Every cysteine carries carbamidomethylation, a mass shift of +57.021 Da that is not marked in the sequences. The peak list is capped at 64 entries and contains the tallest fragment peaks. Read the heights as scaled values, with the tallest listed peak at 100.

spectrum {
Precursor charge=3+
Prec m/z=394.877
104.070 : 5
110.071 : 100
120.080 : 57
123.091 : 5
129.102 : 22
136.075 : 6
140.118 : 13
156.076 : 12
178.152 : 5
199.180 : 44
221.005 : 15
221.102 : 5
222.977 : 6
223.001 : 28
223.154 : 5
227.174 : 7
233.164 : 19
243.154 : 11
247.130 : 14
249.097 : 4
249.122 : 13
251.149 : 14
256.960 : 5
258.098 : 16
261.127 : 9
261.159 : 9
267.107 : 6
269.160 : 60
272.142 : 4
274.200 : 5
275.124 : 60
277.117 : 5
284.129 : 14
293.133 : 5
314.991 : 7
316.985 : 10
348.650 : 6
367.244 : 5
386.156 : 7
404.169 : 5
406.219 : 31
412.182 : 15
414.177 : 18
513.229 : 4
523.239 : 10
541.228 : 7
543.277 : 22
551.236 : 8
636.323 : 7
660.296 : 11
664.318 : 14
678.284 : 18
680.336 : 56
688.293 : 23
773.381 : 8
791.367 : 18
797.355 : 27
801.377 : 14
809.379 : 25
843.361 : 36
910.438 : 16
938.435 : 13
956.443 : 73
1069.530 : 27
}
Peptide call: LLFEHHHHL
Match confidence: 99%
Molecular formula: C56H79N17O12
Calculated monoisotopic mass: 1181.6094 Da
Precursor neutral mass: 1181.609 Da
Order not fixed by the main ion series: H8-L9
Marked peaks: 110.071 is immonium H, 120.080 is immonium F, 199.180 is a2, 227.174 is b2, 233.164 is int. LF-CO, 247.130 is int. HH-CO, 249.097 is int. EH-H2O, 249.122 is int. FE-CO, 251.149 is y2-H2O, 261.159 is int. LF, 267.107 is int. EH, 269.160 is y2, 272.142 is y4++, 275.124 is int. HH, 277.117 is int. FE, 386.156 is int. EHH-H2O, 404.169 is int. EHH, 406.219 is y3, 412.182 is int. HHH, 414.177 is int. FEH, 541.228 is int. EHHH, 543.277 is y4, 551.236 is int. FEHH, 680.336 is y5, 791.367 is y6-H2O, 809.379 is y6, 938.435 is y7-H2O, 956.443 is y7, 1069.530 is y8

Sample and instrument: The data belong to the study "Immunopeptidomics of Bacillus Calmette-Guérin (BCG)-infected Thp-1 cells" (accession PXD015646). The sample: organism: Homo sapiens infected with Mycobacterium bovis BCG; strain: THP-1; material: macrophage-like cells (PMA-differentiated); treatment: infection with BCG-GFP; extract: HLA class I-bound peptides (W6/32 immunoprecipitation); fraction: pooled odd HPLC fractions. Which protease was used? None; the peptides were measured undigested. Run on Orbitrap Fusion Lumos.